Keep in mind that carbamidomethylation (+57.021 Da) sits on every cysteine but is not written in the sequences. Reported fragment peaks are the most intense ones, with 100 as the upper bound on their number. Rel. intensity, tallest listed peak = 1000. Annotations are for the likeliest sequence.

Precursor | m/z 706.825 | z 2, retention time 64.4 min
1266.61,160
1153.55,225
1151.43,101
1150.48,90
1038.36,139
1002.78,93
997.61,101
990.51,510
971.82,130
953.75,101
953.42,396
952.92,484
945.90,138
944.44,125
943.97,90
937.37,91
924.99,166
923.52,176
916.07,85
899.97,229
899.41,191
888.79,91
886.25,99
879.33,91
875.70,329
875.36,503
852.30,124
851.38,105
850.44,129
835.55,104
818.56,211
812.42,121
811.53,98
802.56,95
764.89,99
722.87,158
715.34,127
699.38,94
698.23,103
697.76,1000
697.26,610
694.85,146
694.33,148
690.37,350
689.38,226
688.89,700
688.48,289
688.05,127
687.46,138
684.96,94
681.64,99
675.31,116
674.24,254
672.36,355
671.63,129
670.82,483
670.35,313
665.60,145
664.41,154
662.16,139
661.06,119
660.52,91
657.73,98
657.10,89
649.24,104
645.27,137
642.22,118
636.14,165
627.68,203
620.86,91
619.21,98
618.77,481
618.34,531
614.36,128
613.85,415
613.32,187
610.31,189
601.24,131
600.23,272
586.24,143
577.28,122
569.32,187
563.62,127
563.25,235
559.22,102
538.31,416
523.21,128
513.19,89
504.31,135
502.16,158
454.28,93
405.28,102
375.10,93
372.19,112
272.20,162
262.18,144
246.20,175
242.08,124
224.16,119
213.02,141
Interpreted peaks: 242.08 [b(3)-18], 262.18 [y(2)], 375.10 [y(3)], 405.28 [b(4)-18], 504.31 [y(4)], 538.31 [b(5)], 577.28 [b(6)-18 or y(10)^2], 618.34 [y(5)], 690.37 [b(7)-18], 697.76 [p-18^2], 818.56 [y(7)], 875.36 [y(8)], 990.51 [y(9)], 1038.36 [b(10)], 1151.43 [b(11)], 1153.55 [y(10)], 1266.61 [b(12)]
Assignment: ASTYDGLSNELDK
Assignment confidence: 99%
Modified residues: none
Calculated monoisotopic mass: 1411.6467 Da
Intensity explained: 25%
Backbone bonds with an ion: 9 of 12
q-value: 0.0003
Precursor neutral mass: 1411.635 Da

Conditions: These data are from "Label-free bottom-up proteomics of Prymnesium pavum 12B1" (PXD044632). Taxonomy: Prymnesium parvum. Recorded for this sample: strain: 12B1; material: lyophilized cell pellet; extract: tryptic peptides (urea/SDS lysate). The digestion used trypsin. Instrument: Orbitrap Fusion; fragmentation: CID. MS2 resolution: low (0.5 m/z tolerance).